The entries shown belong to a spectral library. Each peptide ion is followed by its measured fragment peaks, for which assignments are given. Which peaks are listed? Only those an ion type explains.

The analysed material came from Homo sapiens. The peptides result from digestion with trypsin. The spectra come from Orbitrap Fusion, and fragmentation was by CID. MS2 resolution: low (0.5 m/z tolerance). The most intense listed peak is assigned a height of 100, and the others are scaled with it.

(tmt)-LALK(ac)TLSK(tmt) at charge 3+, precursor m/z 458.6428
339.36 4 y4++
349.38 16 b4++
376.37 19 y1
390.93 9 b5-H2O++
399.83 17 b5++
447.22 100 b6-H2O++
452.63 42 parent-H2O+++
463.28 11 y2
464.35 3 y2 isotope
491.13 12 b7-H2O++
499.91 21 b7++
576.36 5 y3
677.67 6 y4
697.50 4 b4
798.65 8 b5
Probability correct: 95%